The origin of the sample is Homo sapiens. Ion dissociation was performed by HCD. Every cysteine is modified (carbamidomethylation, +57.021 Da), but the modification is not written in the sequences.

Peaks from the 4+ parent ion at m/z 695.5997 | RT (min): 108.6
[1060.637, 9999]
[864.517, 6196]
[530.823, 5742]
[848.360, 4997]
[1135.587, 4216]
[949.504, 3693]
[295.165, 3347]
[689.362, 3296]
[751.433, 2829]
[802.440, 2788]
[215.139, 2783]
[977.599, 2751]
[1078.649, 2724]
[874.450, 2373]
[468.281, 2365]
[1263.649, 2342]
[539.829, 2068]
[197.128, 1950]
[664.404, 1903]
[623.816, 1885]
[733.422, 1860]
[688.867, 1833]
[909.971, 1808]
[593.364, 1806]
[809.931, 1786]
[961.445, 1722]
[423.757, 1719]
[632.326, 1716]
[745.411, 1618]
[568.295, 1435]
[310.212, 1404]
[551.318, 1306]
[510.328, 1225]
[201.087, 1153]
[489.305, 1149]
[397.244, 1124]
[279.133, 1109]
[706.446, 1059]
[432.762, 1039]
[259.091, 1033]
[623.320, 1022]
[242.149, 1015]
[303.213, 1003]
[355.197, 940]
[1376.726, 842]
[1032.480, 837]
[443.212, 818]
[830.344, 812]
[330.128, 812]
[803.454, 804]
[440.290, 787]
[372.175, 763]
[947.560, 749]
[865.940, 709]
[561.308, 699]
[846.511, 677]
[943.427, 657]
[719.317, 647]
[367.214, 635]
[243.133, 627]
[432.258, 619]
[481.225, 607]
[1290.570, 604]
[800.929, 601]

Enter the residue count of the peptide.
The peptide is 23 residues long.

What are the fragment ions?
y2+ +KR	303.213
y3+ +E	432.258
y5+ +QE	689.362
y6+ +L	802.440
y7+ +F	949.504
y8+ +W	1135.587
y8++	568.295
y9+ +Q	1263.649
y9++	632.326
y10+ +L	1376.726
y10++	688.867
y11++ +L	745.411
y12++ +E	809.931
y13++ +E	874.450
y14++ +A	909.971
b7+	719.317
b8+ +E	848.360
b9+ +L	961.445
b9++	481.225
b10+ +A	1032.480
b12+ +EE	1290.570
y9-H2O++	623.320
y9-NH3++	623.816
y12-H2O++	800.929
y13-NH3++	865.940
b8-H2O+	830.344
b9-H2O+	943.427
int(AE)	201.087
int(EL-CO)	215.139
int(LQ)	242.149
int(EL)	243.133
int(EE)	259.091
int(AEE)	330.128
int(EEL)	372.175
int(ELAE)	443.212

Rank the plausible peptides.
* ASESKDTELAEELLQWFLQEEKR (99%)

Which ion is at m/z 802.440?
m/z 802.440 is assigned as y6+, that is, the last 6 residues (LQEEKR), charge 1+.

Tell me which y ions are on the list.
y2, y3, y5, y6, y7, y8, y9, y10, y11, y12, y13 and y14.

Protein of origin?
Clathrin heavy chain 1 (CLTC, Q00610), residues 1541 to 1563.